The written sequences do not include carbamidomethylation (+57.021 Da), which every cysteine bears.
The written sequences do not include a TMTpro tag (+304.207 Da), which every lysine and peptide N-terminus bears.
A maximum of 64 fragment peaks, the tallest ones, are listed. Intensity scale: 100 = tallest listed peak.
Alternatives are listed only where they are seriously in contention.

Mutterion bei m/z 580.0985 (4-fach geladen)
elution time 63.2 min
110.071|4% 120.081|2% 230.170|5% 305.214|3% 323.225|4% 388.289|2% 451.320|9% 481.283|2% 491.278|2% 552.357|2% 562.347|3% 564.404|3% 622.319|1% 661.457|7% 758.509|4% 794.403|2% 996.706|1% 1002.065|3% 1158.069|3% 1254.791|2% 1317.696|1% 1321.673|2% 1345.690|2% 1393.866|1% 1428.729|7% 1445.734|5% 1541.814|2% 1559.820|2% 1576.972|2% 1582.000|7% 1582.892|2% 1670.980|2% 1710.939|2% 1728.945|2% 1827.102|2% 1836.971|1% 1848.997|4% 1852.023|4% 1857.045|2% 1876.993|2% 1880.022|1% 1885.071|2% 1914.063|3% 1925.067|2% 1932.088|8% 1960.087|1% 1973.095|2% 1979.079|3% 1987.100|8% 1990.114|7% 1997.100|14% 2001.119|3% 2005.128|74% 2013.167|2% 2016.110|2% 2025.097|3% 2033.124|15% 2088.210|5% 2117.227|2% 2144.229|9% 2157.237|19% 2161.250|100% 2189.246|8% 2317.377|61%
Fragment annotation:
305.21	intact tag
451.32	y1
491.28	b2
622.32	b3
794.40	b5
996.71	y3
1254.79	y5
1321.67	b9
1393.87	y6-NH3
1827.10	y10
2317.38	precursor
Best match: GEMTALREELKK [90%]
Monoisotopic mass: 2316.3657 Da
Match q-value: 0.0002
Neutral mass: 2316.365 Da
Order taken from the database: G1-E2, T4-A5, L6-R7, L10-K11

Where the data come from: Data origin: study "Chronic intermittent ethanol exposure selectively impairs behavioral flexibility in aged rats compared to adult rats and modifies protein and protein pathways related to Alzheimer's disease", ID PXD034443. The specimen is from Rattus norvegicus. Experimental condition: material: hippocampus; time: young adult (8 weeks old at start); tmt mix: ethanol gavage and water gavage rats; fraction: 6. Digest: trypsin. Measured on Q Exactive HF.